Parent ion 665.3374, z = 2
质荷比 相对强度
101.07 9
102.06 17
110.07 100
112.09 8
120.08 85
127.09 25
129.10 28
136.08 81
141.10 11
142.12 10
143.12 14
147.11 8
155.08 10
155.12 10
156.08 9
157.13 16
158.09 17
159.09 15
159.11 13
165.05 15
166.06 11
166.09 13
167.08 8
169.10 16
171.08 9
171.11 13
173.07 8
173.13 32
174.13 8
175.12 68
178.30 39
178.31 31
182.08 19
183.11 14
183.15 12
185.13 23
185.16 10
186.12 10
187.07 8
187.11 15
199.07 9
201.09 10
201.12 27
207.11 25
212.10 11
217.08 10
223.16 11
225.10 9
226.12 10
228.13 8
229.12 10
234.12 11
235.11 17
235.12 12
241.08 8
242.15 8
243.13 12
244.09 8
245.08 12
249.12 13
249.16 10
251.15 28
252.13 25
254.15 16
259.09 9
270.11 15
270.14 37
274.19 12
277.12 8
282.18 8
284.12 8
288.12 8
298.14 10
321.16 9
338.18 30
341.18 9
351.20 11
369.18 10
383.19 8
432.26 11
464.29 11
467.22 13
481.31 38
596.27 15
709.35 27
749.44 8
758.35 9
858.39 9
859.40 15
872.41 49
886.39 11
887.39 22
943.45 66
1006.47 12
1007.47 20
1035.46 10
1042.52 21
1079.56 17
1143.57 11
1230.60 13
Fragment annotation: 136.08 -> Imm-Y, 175.12 -> y1, 943.45 -> y7, 872.41 -> y6, 270.14 -> b3-18, 338.18 -> y2, 709.35 -> y5, 1042.52 -> y8, 158.09 -> y1-17, 102.06 -> Imm-E, 169.10 -> b2-18, 187.11 -> b2, 596.27 -> y4, 1230.60 -> y10, 467.22 -> y3, 159.11 -> a2, 1143.57 -> y9, 321.16 -> y2-17, 112.09 -> Imm-R-17
Peptide candidates:
- VSTVAYLEEYR (0.99)
Theoretical neutral mass: 1328.6612 Da | Mass error: -0.7 ppm | Protein's organism: Scylla paramamosain | Measured neutral mass: 1328.660 Da | Termini: one end was not made by the enzyme | Residues the ladder does not order: none

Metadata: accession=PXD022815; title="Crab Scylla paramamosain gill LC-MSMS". This sample is of Scylla paramamosain origin. Protease: trypsin. The instrument was Orbitrap Fusion Lumos, and the fragmentation method was HCD.